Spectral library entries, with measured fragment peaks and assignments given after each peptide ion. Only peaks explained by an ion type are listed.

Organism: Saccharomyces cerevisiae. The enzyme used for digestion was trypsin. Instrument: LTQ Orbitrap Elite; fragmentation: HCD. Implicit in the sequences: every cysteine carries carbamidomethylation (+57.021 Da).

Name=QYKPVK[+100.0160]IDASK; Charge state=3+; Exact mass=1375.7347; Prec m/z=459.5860
129.1018 | 1005 <y1-H2O>
234.1451 | 851 <y2>
267.1479 | 820 <y5^2>
305.1818 | 1088 <y3>
381.2049 | 353 <y6^2>
414.2212 | 619 <b6-NH3^2>
420.2051 | 2693 <y4>
430.7459 | 354 <y7^2>
453.5819 | 9999 <p-H2O^3>
479.2706 | 342 <b7^2>
527.7904 | 395 <b8-H2O^2>
528.2810 | 360 <b8-NH3^2>
533.2941 | 3820 <y5>
543.3149 | 1012 <y9^2>
599.3201 | 1614 <b5-NH3>
616.3477 | 2228 <b5>
624.8467 | 948 <y10^2>
761.4019 | 1357 <y6>
827.4374 | 1383 <b6-NH3>
957.5319 | 754 <b7>
How sure: 99%

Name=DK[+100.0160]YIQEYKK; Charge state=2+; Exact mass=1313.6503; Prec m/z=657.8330
147.1126 | 1466 <y1>
275.2079 | 2825 <y2>
326.1305 | 1234 <b2-H2O>
344.1453 | 9973 <b2>
438.2762 | 1385 <y3>
507.2069 | 4027 <b3>
600.3204 | 3321 <y8^2>
648.8259 | 1923 <p-H2O^2>
695.3751 | 3851 <y5>
808.4644 | 4333 <y6>
971.5198 | 9999 <y7>
How sure: 99%

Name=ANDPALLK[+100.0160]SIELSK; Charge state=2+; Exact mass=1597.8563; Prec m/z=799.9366
186.0873 | 1658 <b2>
234.1450 | 2054 <y2>
284.1233 | 1240 <DPA internal>
301.1141 | 4401 <b3>
347.2308 | 1918 <y3>
381.1408 | 1307 <b4-NH3>
452.1807 | 822 <b5-NH3>
469.2054 | 1858 <b5>
476.2738 | 1362 <y4>
582.2877 | 2590 <b6>
649.8842 | 9999 <y11^2>
676.3896 | 4050 <y6>
695.3760 | 2678 <b7>
707.3993 | 2082 <y12^2>
790.9405 | 1326 <p-H2O^2>
791.4383 | 1468 <p-H2O^2 iso1>
904.4961 | 6674 <y7>
923.4885 | 1661 <b8>
1017.5918 | 7133 <y8>
1130.6620 | 5151 <y9>
1298.7510 | 5527 <y11>
1413.8025 | 1986 <y12>
How sure: 99%

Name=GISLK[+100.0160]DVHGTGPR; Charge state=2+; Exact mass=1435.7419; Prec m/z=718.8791
143.1177 | 2463 <a2>
258.1453 | 1816 <b3>
329.1948 | 1884 <y3>
353.2192 | 1566 <b4-H2O>
430.2407 | 1233 <y4>
487.2626 | 4930 <y5>
533.7675 | 2345 <y9^2>
590.3080 | 2753 <y10^2>
624.3245 | 3868 <y6>
633.8257 | 9999 <y11^2>
709.8721 | 4349 <p-H2O^2>
723.3925 | 2369 <y7>
838.4108 | 6454 <y8>
950.5036 | 2307 <b8>
1066.5319 | 4724 <y9>
1179.6316 | 1960 <y10>
1266.6423 | 2827 <y11>
How sure: 99%